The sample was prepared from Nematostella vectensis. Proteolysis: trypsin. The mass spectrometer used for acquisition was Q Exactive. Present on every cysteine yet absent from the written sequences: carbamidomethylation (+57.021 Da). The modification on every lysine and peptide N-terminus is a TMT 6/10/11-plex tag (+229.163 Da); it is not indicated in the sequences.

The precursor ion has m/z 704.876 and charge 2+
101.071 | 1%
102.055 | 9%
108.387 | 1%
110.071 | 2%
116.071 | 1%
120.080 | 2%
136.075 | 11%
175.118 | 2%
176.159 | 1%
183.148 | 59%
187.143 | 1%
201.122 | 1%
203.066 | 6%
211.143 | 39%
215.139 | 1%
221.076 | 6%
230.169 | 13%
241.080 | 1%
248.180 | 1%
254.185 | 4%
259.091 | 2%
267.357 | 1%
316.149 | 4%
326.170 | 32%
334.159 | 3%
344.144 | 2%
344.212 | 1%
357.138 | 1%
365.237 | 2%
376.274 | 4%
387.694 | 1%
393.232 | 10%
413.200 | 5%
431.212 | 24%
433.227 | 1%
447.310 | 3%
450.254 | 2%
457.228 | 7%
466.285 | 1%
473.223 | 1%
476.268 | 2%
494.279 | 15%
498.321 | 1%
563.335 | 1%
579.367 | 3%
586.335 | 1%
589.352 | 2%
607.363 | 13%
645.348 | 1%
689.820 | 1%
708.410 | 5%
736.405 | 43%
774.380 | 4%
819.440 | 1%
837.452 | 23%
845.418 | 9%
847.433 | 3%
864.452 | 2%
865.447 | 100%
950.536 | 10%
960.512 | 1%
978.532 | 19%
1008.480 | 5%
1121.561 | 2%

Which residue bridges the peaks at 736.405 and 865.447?
The difference is 129.042, which corresponds to glutamate (E), residue mass 129.043.

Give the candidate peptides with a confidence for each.
YTIEEIPLDS
Posterior probability: 0.99

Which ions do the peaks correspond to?
ion	m/z
y2	221.08
y3	334.16
y4	431.21
b1	393.23
b2	494.28
b3	607.36
b4	736.41
b5	865.45
b6	978.53
y2-H2O	203.07
y3-H2O	316.15
y4-H2O	413.20
b2-H2O	476.27
b3-H2O	589.35
b5-H2O	847.43
b6-H2O	960.51
a1	365.24
a2	466.29
a3	579.37
a4	708.41
a5	837.45
a6	950.54
IP-CO internal	183.15
TI-CO internal	187.14
IP internal	211.14
TI internal	215.14
EE-H2O internal	241.08
EE internal	259.09
PLD internal	326.17
TIEE internal	473.22
Imm-E	102.06
Imm-Y	136.08
tag ion	230.17

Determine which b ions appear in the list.
b1, b2, b3, b4, b5 and b6.

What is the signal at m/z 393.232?
Ion: b1. m/z: 393.232. Corresponds to the first residue (Y), charge 1+.

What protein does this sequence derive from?
Uncharacterized protein (NEMVEDRAFT_v1g243058, A7S5T2), residues 298 to 307; it is shared, with other genes numbering 3.